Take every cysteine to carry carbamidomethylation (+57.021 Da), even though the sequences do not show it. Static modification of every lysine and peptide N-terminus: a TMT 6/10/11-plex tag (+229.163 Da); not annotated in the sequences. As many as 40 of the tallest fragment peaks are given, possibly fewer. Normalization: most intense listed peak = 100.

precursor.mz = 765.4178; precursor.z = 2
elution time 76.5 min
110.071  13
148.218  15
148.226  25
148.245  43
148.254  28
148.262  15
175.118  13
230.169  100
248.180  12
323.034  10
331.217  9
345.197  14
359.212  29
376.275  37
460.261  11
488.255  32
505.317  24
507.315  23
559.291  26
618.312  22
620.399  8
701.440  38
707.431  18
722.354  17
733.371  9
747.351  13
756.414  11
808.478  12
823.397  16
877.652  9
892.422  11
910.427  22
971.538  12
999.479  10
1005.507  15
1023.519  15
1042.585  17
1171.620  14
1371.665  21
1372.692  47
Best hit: EEAYTSIMK (very high, 99%)
Modifications: only the fixed ones
Chemical formula: C62[13C]8H114N12[15N]2O21S
Monoisotopic mass: 1528.8213 Da
Error: -0.1 ppm
Backbone bonds with an ion: 8 of 8
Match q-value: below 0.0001
Source protein: PROP1-like PPR domain-containing protein (LRPPRC, A0ABI7XU63)
Location: 1328-1336
Taxon: Felis catus
Measured neutral mass: 1528.821 Da
Order not fixed by the main ion series: none
Assigned peaks: y1 = 376.275; y2 = 507.315; y3 = 620.399; y4 = 707.431; y5 = 808.478; y6 = 971.538; y7 = 1042.585; y8 = 1171.620; b1 = 359.212; b2 = 488.255; b3 = 559.291; b4 = 722.354; b5 = 823.397; b6 = 910.427; b7 = 1023.519; b6-H2O = 892.422; b7-H2O = 1005.507; a1 = 331.217; a2 = 460.261; p-H2O^2+ = 756.414; tag ion = 230.169

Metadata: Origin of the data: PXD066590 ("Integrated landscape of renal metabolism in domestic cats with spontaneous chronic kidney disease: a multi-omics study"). Sample: Felis catus. The study profiles metabolic reprogramming in the kidneys of domestic cats with spontaneous chronic kidney disease, comparing healthy controls, early-stage (IRIS 1/2) and late-stage (IRIS 3/4) CKD. Renal cortex and medulla proteomes were measured with TMT 6-plex multiplexing, with pooled reference channels in every set, alongside serum metabolomics and tissue RNA-seq. Sample details: material: kidney cortex. Protein digestion was performed with trypsin. Mass spectrometer: Orbitrap Fusion Lumos.